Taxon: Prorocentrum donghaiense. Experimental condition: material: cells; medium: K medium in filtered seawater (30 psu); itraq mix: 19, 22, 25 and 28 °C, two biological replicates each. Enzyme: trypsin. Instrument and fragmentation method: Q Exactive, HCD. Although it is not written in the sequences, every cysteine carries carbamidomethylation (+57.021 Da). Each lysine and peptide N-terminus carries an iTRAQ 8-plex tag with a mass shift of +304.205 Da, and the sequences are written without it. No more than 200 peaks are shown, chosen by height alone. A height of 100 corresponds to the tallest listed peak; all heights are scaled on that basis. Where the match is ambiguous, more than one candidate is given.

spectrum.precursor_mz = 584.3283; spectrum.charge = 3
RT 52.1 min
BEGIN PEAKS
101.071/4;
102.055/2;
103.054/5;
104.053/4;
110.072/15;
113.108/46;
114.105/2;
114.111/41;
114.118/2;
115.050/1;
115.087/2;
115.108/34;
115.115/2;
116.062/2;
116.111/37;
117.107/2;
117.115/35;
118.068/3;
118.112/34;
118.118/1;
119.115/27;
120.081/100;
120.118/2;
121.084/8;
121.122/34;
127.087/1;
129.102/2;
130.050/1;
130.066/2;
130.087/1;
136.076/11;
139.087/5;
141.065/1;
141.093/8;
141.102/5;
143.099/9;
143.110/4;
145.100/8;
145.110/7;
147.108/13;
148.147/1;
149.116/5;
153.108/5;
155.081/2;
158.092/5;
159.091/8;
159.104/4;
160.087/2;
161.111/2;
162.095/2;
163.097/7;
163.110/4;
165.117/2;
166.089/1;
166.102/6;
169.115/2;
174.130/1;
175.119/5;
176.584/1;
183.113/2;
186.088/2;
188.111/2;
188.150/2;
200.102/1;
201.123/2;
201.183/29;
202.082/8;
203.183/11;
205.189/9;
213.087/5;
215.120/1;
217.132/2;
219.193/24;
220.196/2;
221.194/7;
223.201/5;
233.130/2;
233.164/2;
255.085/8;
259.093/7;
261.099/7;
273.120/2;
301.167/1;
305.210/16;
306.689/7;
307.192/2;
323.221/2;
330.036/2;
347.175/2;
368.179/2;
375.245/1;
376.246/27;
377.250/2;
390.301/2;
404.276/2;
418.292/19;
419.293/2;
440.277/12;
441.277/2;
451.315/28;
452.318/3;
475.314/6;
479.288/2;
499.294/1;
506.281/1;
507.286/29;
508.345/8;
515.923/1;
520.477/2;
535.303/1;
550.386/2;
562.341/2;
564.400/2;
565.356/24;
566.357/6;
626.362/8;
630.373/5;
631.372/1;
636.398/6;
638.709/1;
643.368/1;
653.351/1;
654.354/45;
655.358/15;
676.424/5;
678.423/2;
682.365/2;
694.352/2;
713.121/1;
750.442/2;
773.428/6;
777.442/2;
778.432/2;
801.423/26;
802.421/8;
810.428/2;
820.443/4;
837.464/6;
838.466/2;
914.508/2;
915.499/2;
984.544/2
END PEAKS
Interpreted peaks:
y1+: 451.32
y3+: 565.36
y4+: 636.40
y5+: 750.44
y6+: 837.46
b1+: 376.25
b2+: 507.29
b3+: 654.35
b4+: 801.42
b5+: 914.51
y6-NH3+: 820.44
a2+: 479.29
a3+: 626.36
a4+: 773.43
internal AGG: 186.09
M immonium: 104.05
intact tag: 305.21
reporter ion: 113.11
reporter ion: 114.11
reporter ion: 114.11
reporter ion: 114.12
reporter ion: 115.11
reporter ion: 115.12
reporter ion: 116.11
reporter ion: 117.11
reporter ion: 117.12
reporter ion: 118.11
reporter ion: 118.12
reporter ion: 119.12
reporter ion: 120.12
reporter ion: 121.12
b1+ M+1: 377.25
y1+ M+1: 452.32
y3+ M+1: 566.36
b3+ M+1: 655.36
b4+ M+1: 802.42
y6+ M+1: 838.47
Assignment: AMFFISNAGGK
Confidence: very high, 99%
Modified residues: only the fixed ones
Theoretical neutral mass: 1749.9697 Da
Precursor mass error: -3.8 ppm
Matched intensity: 51%
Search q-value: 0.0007